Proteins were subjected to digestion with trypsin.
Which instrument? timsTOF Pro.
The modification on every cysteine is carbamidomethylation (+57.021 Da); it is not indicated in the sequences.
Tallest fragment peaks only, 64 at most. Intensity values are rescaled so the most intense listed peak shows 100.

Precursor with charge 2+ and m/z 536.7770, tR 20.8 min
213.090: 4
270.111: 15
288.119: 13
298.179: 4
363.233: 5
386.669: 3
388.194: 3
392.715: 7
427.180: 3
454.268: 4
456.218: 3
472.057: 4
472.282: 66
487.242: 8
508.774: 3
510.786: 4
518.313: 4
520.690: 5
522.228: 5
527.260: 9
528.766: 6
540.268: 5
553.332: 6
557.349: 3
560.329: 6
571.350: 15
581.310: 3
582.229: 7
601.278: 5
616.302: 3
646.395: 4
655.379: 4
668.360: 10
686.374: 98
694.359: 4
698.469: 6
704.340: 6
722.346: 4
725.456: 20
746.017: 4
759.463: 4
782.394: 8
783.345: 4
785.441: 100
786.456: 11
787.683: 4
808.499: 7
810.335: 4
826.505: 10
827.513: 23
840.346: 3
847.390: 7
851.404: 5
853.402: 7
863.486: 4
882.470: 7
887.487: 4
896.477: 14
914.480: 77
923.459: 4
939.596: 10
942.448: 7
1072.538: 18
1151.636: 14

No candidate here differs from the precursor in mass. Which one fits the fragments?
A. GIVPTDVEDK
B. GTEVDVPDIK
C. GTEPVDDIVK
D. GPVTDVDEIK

(B)

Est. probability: 0.99
Peaks accounted for:
270.111 → b3-H2O
288.119 → b3
427.180 → internal-DVPD
454.268 → y4-H2O
472.282 → y4
553.332 → y5-H2O
571.350 → y5
601.278 → b6
668.360 → y6-H2O
686.374 → y6
785.441 → y7
896.477 → y8-H2O
914.480 → y8